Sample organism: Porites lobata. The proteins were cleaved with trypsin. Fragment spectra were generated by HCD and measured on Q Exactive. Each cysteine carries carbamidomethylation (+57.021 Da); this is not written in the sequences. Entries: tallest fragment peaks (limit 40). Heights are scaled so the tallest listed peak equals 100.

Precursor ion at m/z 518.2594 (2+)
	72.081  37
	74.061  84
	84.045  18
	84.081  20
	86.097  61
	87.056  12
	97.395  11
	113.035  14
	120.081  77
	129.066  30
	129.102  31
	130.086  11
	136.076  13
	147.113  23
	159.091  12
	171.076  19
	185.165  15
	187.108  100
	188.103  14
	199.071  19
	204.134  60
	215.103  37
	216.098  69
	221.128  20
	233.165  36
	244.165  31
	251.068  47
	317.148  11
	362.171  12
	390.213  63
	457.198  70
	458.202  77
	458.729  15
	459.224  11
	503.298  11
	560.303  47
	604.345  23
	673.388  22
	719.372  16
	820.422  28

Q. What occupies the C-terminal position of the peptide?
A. K, that is, lysine.

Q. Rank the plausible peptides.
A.
  TNTDTIWGK, secure, 99%

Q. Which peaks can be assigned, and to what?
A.
- a1+, 74.06
- Imm-K-NH3, 84.08
- Imm-L/I, 86.10
- Imm-N, 87.06
- y1-H2O+, 129.10
- y1-NH3+, 130.09
- y1+, 147.11
- Imm-W, 159.09
- y2-NH3+, 187.11
- a2+, 188.10
- b2-NH3+, 199.07
- y2+, 204.13
- b2+, 216.10
- b3+, 317.15
- y3+, 390.21
- y8-H2O++, 458.73
- y8-NH3++, 459.22
- y4+, 503.30
- y5+, 604.35
- y6+, 719.37
- y7+, 820.42

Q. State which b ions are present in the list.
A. b2 and b3.